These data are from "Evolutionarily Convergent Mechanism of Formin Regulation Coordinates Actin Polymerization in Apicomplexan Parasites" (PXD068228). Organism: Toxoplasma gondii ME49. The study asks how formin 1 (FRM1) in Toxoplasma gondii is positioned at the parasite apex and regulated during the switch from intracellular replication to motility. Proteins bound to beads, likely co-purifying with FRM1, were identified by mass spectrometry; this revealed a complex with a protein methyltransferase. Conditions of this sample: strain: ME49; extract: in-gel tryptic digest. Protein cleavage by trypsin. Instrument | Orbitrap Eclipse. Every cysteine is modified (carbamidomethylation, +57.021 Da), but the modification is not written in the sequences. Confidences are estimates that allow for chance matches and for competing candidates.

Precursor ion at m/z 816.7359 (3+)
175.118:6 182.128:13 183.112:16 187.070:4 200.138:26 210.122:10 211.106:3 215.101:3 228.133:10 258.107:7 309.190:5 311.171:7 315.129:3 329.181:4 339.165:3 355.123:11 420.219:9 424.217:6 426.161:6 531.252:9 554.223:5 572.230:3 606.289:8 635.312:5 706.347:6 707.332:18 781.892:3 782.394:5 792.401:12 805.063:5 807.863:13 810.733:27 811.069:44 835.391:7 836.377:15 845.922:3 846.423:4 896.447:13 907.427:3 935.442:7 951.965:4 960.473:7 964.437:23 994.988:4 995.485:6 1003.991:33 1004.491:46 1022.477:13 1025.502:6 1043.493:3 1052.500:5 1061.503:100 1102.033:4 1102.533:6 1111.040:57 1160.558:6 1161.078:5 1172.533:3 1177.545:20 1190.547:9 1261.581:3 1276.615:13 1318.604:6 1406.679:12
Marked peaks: y1 +R = 175.118 | y4 +GTS = 420.219 | y6 +GE = 606.289 | y7 +T = 707.332 | y8 +E = 836.377 | y9 +V = 935.442 | y10 +S = 1022.477 | y14 = 1406.679 | y15^2 +R = 781.892 | y16^2 +Q = 845.922 | y17^2 +T = 896.447 | y18^2 +Q = 960.473 | y19^2 +S = 1003.991 | y20^2 +D = 1061.503 | y21^2 +V = 1111.040 | y22^2 +V = 1160.558 | b2 +QV = 228.133 | b20^2 = 1043.493 | y5-18 = 531.252 | y18-17^2 = 951.965 | y19-18^2 = 994.988 | y19-17^2 = 995.485 | y20-18^2 = 1052.500 | y21-18^2 = 1102.033 | y21-17^2 = 1102.533 | b2-18 = 210.122 | b2-17 = 211.106 | b3-18 = 309.190 | b4-18 = 424.217 | b9-17 = 1025.502 | a2 = 200.138 | precursor-18^3 = 810.733 | precursor-17^3 = 811.069 | int(GE) = 187.070 | int(VD) = 215.101 | y15^2 13C = 782.394 | y16^2 13C = 846.423 | y19^2 13C = 1004.491
Match: QVVDSQTQRPSSLSVETGEGTSR
Conf.: 0.99
Elemental formula: C98H166N32O41 | Calculated monoisotopic mass: 2447.1888 Da | Matched intensity: 72% | Cleavages seen: 17 of 22 | Residues whose order the peaks leave open: P10-L13, G18-E19, T21-S22
Apparently also in the isolation window: EAGVVNVEEASSSGAAR, charge 2, m/z 816.90; its peaks: b3 = 258.107 | y7 = 635.312 | y8 = 706.347 | y9 = 835.391 | y10 = 964.437 | y12 = 1177.545 | y13 = 1276.615